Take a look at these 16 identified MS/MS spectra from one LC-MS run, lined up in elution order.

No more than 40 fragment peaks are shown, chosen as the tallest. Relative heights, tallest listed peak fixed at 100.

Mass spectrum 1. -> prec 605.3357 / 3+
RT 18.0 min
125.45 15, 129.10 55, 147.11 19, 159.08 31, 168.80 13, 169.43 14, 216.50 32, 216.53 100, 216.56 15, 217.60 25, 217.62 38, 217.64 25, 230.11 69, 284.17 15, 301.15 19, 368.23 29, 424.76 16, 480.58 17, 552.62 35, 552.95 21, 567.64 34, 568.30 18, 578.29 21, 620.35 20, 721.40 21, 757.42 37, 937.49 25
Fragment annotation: 147.11 y1 +K, 284.17 y2 +H, 620.35 y6, 721.40 y7 +T, 757.42 y15(2+), 159.08 b2 +TG, 230.11 b3 +A, 301.15 b4 +A, 129.10 y1-H2O, 368.23 internal APAK
Best hit: TGAAPAKAKPAETPAPAHK, fairly confident
Elemental formula: C80H132N24O24
Bonds covered: 7 of 18
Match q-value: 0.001
From protein: Dihydrolipoyllysine-residue succinyltransferase component of 2-oxoglutarate dehydrogenase complex, mitochondrial (Dlst, Q9D2G2)
Position in protein: 147-165

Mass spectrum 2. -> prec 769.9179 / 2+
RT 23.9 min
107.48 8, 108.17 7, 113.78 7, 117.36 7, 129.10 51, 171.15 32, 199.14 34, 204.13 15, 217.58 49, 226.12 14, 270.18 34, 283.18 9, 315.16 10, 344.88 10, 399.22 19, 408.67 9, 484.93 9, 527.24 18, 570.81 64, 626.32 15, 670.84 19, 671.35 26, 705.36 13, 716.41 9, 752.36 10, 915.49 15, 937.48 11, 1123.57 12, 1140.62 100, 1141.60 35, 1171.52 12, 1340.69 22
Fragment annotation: 204.13 y2 +GK, 716.41 y6, 915.49 y8 +AQ, 1140.62 y10 +PQ, 570.81 y10(2+), 1340.69 y12 +AE, 670.84 y12(2+), 199.14 b2 +VV, 270.18 b3 +A, 399.22 b4 +E, 129.10 y1-H2O, 315.16 y3-H2O, 1123.57 y10-NH3, 626.32 y11-H2O(2+), 171.15 a2, 226.12 internal PQ, 671.35 y12(2+)+i
Best hit: VVAEPQAQRVQEGK, fairly confident
Elemental formula: C65H111N21O22
Bonds covered: 6 of 13
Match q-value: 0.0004
From protein: La-related protein 4B (Larp4b, Q6A0A2)
Position in protein: 9-22

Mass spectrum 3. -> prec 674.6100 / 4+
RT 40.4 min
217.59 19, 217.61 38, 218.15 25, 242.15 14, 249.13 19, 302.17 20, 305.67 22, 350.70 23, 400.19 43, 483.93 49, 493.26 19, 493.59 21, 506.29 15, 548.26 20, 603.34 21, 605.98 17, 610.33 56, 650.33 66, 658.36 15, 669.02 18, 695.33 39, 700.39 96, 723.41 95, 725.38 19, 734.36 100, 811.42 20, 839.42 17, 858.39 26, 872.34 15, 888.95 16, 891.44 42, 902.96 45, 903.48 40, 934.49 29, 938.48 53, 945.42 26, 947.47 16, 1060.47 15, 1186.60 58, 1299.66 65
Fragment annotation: 506.29 y4, 603.34 y5 +P, 302.17 y5(2+), 700.39 y6 +P, 350.70 y6(2+), 658.36 y12(2+), 1186.60 b11, 493.26 b14(3+) +PPP, 934.49 b18(2+), 811.42 y7-NH3, 493.59 b14(3+)+i
Best hit: AEEQGAPRPLHPPPPPPVQPPPHPR, fairly confident
Elemental formula: C123H187N37O32
Bonds covered: 7 of 24
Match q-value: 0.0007
From protein: Apoptotic chromatin condensation inducer in the nucleus (Acin1, Q9JIX8)
Position in protein: 1107-1131
Likely interfering peptide: RENPLLPEEEEQRAIAK, charge 3, m/z 674.69; its peaks: 218.15 y2, 400.19 b3, 610.33 b5, 723.41 b6, 1299.66 y11

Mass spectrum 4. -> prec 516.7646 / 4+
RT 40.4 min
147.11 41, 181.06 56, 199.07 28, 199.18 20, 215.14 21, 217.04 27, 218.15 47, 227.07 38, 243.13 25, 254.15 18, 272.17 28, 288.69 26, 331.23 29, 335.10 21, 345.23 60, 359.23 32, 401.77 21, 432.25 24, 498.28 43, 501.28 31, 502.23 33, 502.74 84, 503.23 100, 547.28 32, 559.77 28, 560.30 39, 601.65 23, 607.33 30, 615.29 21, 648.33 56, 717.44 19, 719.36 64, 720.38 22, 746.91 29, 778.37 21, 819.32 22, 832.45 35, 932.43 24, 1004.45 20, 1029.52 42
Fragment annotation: 147.11 y1 +K, 218.15 y2 +A, 331.23 y3 +I, 560.30 y5 +ND, 1029.52 y10, 746.91 y14(2+), 498.28 y14(3+), 607.33 y18(3+), 227.07 b2-H2O
Best hit: EDGNGVHVVKPGDTVNDIAK, fairly confident
Elemental formula: C87H142N26O32
Bonds covered: 7 of 19
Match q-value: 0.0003
From protein: Immunoglobulin G-binding protein A (spa, P38507)
Position in protein: 409-428
Likely interfering peptide: HGKAPILIATDVASR, charge 3, m/z 516.97; its peaks: 432.25 y4, 547.28 y5, 648.33 y6, 717.44 b7, 719.36 y7, 832.45 y8

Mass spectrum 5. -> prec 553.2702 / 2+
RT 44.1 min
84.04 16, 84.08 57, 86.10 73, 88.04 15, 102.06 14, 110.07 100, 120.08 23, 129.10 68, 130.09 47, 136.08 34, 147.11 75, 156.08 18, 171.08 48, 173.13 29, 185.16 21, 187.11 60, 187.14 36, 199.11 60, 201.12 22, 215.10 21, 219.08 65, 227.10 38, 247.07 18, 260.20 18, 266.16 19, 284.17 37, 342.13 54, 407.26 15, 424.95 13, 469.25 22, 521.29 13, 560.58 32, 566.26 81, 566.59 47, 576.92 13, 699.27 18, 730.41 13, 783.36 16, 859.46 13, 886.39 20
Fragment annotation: 147.11 y1 +K, 260.20 y2 +L, 407.26 y3 +F, 730.41 y6 +SHV, 859.46 y7 +E, 247.07 b2 +DM, 699.27 b6, 129.10 y1-H2O, 130.09 y1-NH3, 88.04 a1, 219.08 a2, 84.04 immonium E-H2O, 84.08 immonium K-NH3, 86.10 immonium L/I, 102.06 immonium E, 110.07 immonium H, 120.08 immonium F
Best hit: DMESHVFLK, confident
Elemental formula: C49H76N12O15S
Bonds covered: 5 of 8
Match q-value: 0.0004
From protein: Mediator of RNA polymerase II transcription subunit 15 (Med15, Q924H2)
Position in protein: 40-48

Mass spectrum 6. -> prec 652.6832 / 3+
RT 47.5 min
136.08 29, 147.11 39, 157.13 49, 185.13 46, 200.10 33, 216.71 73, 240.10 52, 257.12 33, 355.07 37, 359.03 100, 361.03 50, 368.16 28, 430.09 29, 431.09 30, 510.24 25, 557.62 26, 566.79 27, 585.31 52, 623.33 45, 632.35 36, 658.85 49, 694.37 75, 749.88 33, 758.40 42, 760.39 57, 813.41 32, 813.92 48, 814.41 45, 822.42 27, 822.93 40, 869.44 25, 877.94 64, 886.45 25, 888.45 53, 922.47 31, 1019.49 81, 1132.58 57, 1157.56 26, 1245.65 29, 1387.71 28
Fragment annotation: 147.11 y1 +K, 632.35 y5, 760.39 y6 +Q, 888.45 y7 +Q, 1019.49 y8 +M, 1132.58 y9 +L, 566.79 y9(2+), 1245.65 y10 +L, 623.33 y10(2+), 658.85 y11(2+) +A, 1387.71 y12 +A, 694.37 y12(2+), 758.40 y13(2+) +Q, 822.42 y14(2+) +Q, 886.45 y15(2+) +Q, 185.13 b2 +LA, 749.88 y13-NH3(2+), 813.41 y14-H2O(2+), 813.92 y14-NH3(2+), 877.94 y15-NH3(2+), 157.13 a2, 200.10 internal AQ, 257.12 internal QQ
Best hit: LAQQQAALLMQQEERAK, confident
Elemental formula: C82H142N26O27S
Bonds covered: 12 of 16
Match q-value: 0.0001
From protein: Splicing factor 3B subunit 2 (Sf3b2, Q3UJB0)
Position in protein: 149-165

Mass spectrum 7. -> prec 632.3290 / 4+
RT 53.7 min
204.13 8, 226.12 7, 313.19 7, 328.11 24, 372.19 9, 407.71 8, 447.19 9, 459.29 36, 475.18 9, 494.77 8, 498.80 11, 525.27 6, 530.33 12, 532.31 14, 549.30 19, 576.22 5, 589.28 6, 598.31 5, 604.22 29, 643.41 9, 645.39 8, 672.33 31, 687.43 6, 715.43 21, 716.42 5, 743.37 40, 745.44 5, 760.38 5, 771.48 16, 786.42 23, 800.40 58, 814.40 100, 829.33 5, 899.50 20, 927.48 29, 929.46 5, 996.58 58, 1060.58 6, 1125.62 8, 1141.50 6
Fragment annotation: 459.29 y4, 530.33 y5 +A, 643.41 y6 +L, 771.48 y8 +GA, 996.58 y10 +PQ, 498.80 y10(2+), 1125.62 y11 +E, 800.40 y15(2+), 672.33 b6, 743.37 b7 +A, 372.19 b7(2+), 814.40 b8 +A, 407.71 b8(2+), 927.48 b9 +L, 525.27 b5-H2O, 899.50 a9, 226.12 internal PQ, 313.19 internal PSK, 328.11 internal PDD, 475.18 internal PDDF, 604.22 internal PDDFE
Best hit: RVGETEAALPDDFEPQGALAPSKK, fairly confident
Elemental formula: C110H176N30O38
Bonds covered: 10 of 23
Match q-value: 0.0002
From protein: DNA-directed RNA polymerase I subunit RPA34 (Polr1g, Q76KJ5)
Position in protein: 369-392

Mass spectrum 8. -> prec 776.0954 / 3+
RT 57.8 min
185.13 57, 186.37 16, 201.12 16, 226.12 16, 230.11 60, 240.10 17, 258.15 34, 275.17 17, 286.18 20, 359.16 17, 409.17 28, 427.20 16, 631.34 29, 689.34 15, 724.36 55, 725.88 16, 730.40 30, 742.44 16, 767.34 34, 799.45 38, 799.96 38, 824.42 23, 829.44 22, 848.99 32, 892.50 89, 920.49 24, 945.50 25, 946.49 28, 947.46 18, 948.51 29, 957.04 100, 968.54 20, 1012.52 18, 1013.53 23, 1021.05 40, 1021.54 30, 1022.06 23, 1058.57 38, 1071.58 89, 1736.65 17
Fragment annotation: 275.17 y2 +QK, 631.34 y5 +NEI, 730.40 y6 +V, 945.50 y8 +SQ, 1058.57 y9 +L, 742.44 y13(2+), 799.45 y14(2+) +N, 848.99 y15(2+) +V, 892.50 y16(2+) +S, 957.04 y17(2+) +E, 1021.05 y18(2+) +Q, 1071.58 y19(2+) +T, 185.13 b2 +AI, 286.18 b3 +T, 258.15 y2-NH3, 948.51 y17-NH3(2+), 201.12 internal LS, 230.11 internal TQ, 359.16 internal TQE, 946.49 y8+i
Best hit: AITQESVNGRIVLSQVNEIQK, confident
Elemental formula: C99H172N30O34
Bonds covered: 12 of 20
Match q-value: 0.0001
From protein: Keratin, type I cytoskeletal 23 (Krt23, Q99PS0)
Position in protein: 400-420

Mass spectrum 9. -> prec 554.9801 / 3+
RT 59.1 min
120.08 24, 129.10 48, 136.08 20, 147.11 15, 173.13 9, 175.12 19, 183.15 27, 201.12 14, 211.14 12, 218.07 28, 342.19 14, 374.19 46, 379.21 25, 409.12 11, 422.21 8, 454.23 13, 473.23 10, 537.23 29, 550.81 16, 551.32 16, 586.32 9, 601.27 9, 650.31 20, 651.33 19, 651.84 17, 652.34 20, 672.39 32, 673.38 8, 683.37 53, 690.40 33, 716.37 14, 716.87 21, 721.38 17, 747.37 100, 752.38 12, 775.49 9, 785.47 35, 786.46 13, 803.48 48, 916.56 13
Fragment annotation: 147.11 y1 +K, 422.21 y3 +QM[Oxidation], 537.23 y4 +D, 650.31 y5 +I, 747.37 y6 +P, 374.19 y6(2+), 379.21 b3 +LQH, 690.40 b6 +PLT, 803.48 b7 +I, 916.56 b8 +L, 129.10 y1-H2O, 473.23 y4-CH4SO, 586.32 y5-CH4SO, 683.37 y6-CH4SO, 342.19 y6-CH4SO(2+), 672.39 b6-H2O, 673.38 b6-NH3, 785.47 b7-H2O, 786.46 b7-NH3, 183.15 internal PL-CO, 211.14 internal PL, 601.27 internal PIDQM[Oxidation]
Best hit: LQHPLTILPIDQM[Oxidation]K, confident
Elemental formula: C75H127N19O21S
Bonds covered: 8 of 13
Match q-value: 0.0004
From protein: Protein sprouty homolog 4 (Spry4, Q9WTP2)
Position in protein: 32-45

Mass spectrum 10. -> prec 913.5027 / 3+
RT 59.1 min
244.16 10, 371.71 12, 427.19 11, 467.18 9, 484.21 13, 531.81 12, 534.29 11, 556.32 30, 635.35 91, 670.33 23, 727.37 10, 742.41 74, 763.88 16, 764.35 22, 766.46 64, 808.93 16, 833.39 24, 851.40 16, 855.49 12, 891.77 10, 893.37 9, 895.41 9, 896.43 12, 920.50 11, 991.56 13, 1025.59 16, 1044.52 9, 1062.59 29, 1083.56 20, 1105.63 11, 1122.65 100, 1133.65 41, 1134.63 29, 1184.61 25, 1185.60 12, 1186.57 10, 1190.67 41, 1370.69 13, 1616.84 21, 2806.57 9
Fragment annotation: 244.16 y2 +PK, 742.41 y7, 371.71 y7(2+), 855.49 y8 +L, 1025.59 y10 +GL, 1122.65 y11 +P, 556.32 b5, 766.46 b7 +PL, 991.56 b9 +PQ, 1062.59 b10 +A, 531.81 b10(2+), 1133.65 b11 +A, 1190.67 b12 +G, 1616.84 b16, 808.93 b16(2+), 1105.63 y11-NH3, 427.19 internal PSNQ
Best hit: RATVQPLPQAAGPSNQPGLLPSVSQPK, fairly confident
Elemental formula: C120H200N36O37
Bonds covered: 11 of 26
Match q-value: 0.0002
From protein: AP2-associated protein kinase 1 (Aak1, Q3UHJ0)
Position in protein: 393-419

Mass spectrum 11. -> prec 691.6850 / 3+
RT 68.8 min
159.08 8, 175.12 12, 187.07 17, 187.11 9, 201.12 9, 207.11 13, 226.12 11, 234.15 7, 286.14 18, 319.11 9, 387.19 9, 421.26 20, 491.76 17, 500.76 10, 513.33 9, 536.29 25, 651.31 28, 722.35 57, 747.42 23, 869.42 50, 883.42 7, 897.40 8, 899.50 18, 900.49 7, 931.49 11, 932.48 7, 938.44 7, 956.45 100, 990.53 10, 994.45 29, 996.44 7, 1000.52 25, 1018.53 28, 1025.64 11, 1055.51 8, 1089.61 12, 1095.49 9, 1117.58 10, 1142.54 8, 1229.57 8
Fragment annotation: 175.12 y1 +R, 421.26 y3 +FV, 536.29 y4 +D, 651.31 y5 +D, 722.35 y6 +A, 869.42 y7 +F, 956.45 y8 +S, 1055.51 y9 +V, 1142.54 y10 +S, 1229.57 y11 +S, 747.42 b7, 931.49 b9 +PS, 1018.53 b10 +S, 938.44 y8-H2O, 1000.52 b10-H2O, 500.76 b10-H2O(2+), 159.08 internal AD-CO, 187.07 internal AD, 187.11 internal SV
Best hit: LGSRLYGPSSVSFADDFVR, confident
Elemental formula: C93H141N25O29
Bonds covered: 11 of 18
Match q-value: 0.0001
From protein: Serpin H1 (Serpinh1, P19324)
Position in protein: 129-147

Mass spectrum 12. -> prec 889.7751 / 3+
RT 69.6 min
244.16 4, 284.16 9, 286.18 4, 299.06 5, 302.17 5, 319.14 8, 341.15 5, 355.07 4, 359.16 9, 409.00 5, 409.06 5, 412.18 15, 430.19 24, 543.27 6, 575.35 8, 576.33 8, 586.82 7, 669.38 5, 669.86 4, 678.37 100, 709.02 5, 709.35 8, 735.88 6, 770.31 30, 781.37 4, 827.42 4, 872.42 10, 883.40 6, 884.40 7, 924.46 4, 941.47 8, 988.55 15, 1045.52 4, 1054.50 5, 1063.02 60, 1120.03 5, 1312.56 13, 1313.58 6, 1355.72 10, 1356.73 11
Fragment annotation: 575.35 y5, 1355.72 y12, 678.37 y12(2+), 735.88 y13(2+) +D, 872.42 y16(2+) +SAD, 1063.02 y19(2+) +PFH, 359.16 b4, 430.19 b5 +A, 543.27 b6 +I, 924.46 b9 +PFH, 1312.56 b13, 669.86 y12-NH3(2+), 1054.50 y19-NH3(2+), 341.15 b4-H2O, 412.18 b5-H2O, 286.18 internal TAI, 1356.73 y12+i
Best hit: AADTAIPFHSADDPPRPAFDSLLSR, fairly confident
Elemental formula: C118H179N33O38
Bonds covered: 7 of 24
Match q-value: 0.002
From protein: Transcriptional adapter 2-alpha (Tada2a, Q8CHV6)
Position in protein: 139-163

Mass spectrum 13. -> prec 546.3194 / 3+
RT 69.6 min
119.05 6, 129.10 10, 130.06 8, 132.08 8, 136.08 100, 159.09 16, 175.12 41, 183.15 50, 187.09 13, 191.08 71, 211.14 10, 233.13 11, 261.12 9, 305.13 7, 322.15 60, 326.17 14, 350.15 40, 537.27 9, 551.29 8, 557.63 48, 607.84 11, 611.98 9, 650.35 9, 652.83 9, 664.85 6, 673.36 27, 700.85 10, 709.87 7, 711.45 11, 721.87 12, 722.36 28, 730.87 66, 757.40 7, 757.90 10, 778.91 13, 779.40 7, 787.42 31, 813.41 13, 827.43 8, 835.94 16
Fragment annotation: 537.27 y4, 650.35 y5 +I, 813.41 y6 +Y, 711.45 b6, 129.10 y1-H2O, 136.08 immonium Y
Best hit: LIRLQSLYIDQFK, fairly confident
Elemental formula: C77H125N19O20
Bonds covered: 4 of 12
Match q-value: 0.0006
From protein: KAT8 regulatory NSL complex subunit 2 (Kansl2, Q8BQR4)
Position in protein: 200-212

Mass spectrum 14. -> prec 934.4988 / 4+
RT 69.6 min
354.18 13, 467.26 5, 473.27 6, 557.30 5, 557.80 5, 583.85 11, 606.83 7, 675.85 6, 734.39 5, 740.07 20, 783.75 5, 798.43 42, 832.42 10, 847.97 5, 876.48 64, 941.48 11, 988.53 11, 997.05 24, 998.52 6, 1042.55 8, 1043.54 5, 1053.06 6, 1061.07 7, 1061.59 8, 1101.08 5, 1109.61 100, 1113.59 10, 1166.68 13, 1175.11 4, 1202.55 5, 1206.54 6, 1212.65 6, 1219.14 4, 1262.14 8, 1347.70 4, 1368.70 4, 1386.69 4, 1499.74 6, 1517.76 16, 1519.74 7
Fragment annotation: 798.43 y15(2+), 847.97 y16(2+) +V, 876.48 y17(2+) +G, 997.05 y19(2+) +QI, 1061.07 y20(2+) +Q, 1109.61 y21(2+) +P, 740.07 y21(3+), 1175.11 y22(2+) +M, 783.75 y22(3+), 1262.14 y24(2+) +SS, 832.42 b7, 1042.55 b9 +PI, 1113.59 b10 +A, 557.30 b10(2+), 1212.65 b11 +V, 606.83 b11(2+), 1517.76 b14 +SSM, 988.53 y19-NH3(2+), 1101.08 y21-NH3(2+), 1368.70 b13-H2O, 1499.74 b14-H2O, 354.18 internal PQQ, 467.26 internal PQQI, 557.80 b10(2+)+i
Best hit: LEGEFKQPIAVSSMPQQIGVPTSSLTQVVHSAGRR, fairly confident
Elemental formula: C162H268N48O51S
Bonds covered: 11 of 34
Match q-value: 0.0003
From protein: Serine/threonine-protein kinase WNK1 (Wnk1, P83741)
Position in protein: 1218-1252

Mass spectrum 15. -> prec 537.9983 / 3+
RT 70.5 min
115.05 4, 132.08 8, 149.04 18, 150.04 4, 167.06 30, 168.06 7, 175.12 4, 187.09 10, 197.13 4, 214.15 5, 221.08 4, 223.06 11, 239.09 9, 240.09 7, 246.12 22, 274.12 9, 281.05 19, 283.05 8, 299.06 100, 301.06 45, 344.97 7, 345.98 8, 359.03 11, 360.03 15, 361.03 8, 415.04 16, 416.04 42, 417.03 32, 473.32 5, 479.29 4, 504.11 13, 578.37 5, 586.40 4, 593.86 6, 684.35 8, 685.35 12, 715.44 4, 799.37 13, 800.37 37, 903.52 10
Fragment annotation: 473.32 y4, 586.40 y5 +L, 715.44 y6 +E, 903.52 y8 +ST, 593.86 y11(2+) +AVL, 479.29 b5-H2O, 578.37 b6-H2O, 214.15 a2
Best hit: QIALAVLSTELAVRK, fairly confident
Elemental formula: C72H130N20O21
Bonds covered: 5 of 14
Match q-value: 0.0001
From protein: Multifunctional protein CAD (Cad, B2RQC6)
Position in protein: 875-889

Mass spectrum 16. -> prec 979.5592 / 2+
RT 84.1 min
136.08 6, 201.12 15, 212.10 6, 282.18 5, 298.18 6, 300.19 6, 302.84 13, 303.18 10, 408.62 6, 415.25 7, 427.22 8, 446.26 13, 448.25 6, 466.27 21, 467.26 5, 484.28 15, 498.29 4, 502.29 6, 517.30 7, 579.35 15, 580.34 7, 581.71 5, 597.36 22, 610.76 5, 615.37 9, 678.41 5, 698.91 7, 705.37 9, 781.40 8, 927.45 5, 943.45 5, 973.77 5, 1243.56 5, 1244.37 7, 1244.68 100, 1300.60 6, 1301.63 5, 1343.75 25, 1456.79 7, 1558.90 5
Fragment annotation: 446.26 y4, 517.30 y5 +A, 705.37 y7 +ST, 1244.68 y12, 1343.75 y13 +V, 201.12 b2 +SI, 300.19 b3 +V, 502.29 b5 +TT, 615.37 b6 +L, 282.18 b3-H2O, 484.28 b5-H2O, 597.36 b6-H2O, 415.25 internal IVTT, 427.22 internal PSEL
Best hit: SIVTTLVPSELISTAPTTK, fairly confident
Elemental formula: C87H152N20O30
Bonds covered: 8 of 18
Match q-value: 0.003

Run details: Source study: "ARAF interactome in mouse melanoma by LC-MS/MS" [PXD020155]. Organism(s): Mus musculus. Sample details: strain: NRAS-mutated mouse melanoma cells; material: cultured melanoma cells; medium: HAM F-12 with 10% fetal bovine serum; extract: anti-ARAF immunoprecipitation, on-bead tryptic digest. Proteins were cut into peptides with trypsin. Which instrument and fragmentation? Q Exactive HF-X and HCD.